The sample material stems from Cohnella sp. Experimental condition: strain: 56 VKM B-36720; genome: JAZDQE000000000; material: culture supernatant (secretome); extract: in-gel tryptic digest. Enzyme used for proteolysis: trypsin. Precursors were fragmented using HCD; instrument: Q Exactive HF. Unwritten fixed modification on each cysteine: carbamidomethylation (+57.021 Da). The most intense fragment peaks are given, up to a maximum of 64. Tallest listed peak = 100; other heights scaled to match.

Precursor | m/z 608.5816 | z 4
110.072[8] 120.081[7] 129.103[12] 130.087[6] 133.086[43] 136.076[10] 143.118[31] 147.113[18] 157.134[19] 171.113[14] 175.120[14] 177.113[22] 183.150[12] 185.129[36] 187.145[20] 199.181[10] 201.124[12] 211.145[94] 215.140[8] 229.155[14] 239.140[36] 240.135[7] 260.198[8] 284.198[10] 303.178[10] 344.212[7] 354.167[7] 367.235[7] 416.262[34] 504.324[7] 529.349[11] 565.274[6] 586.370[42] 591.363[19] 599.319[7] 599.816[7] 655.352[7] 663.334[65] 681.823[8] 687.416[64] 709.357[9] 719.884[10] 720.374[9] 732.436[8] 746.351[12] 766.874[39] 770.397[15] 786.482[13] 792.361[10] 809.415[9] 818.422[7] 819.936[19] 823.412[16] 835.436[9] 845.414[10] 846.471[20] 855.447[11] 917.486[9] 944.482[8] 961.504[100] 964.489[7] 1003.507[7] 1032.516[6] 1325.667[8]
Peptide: GLIYHAYVDKEQDIVTGIIQR (confidence 99%)
PTMs: none | Precursor mass error: +2.7 ppm | Share of listed intensity explained: 31% | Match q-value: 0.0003 | Protein: Transcription termination/antitermination protein NusA (nusA, A0ABT6TH69)
Peak annotations:
110.072[8](Imm-H) 120.081[7](none) 129.103[12](none) 130.087[6](none) 133.086[43](none) 136.076[10](Imm-Y) 143.118[31](a2) 147.113[18](none) 157.134[19](none) 171.113[14](b2) 175.120[14](y1) 177.113[22](none) 183.150[12](none) 185.129[36](none) 187.145[20](none) 199.181[10](none) 201.124[12](none) 211.145[94](none) 215.140[8](none) 229.155[14](none) 239.140[36](none) 240.135[7](none) 260.198[8](none) 284.198[10](b3) 303.178[10](y2) 344.212[7](y6 2+) 354.167[7](none) 367.235[7](none) 416.262[34](y3) 504.324[7](none) 529.349[11](y4) 565.274[6](none) 586.370[42](y5) 591.363[19](none) 599.319[7](none) 599.816[7](none) 655.352[7](b6) 663.334[65](none) 681.823[8](none) 687.416[64](y6) 709.357[9](b12 2+) 719.884[10](none) 720.374[9](none) 732.436[8](none) 746.351[12](none) 766.874[39](b13 2+) 770.397[15](none) 786.482[13](y7) 792.361[10](none) 809.415[9](none) 818.422[7](b7) 819.936[19](none) 823.412[16](b14 2+) 835.436[9](none) 845.414[10](none) 846.471[20](none) 855.447[11](none) 917.486[9](b8) 944.482[8](none) 961.504[100](none) 964.489[7](none) 1003.507[7](none) 1032.516[6](b9) 1325.667[8](none)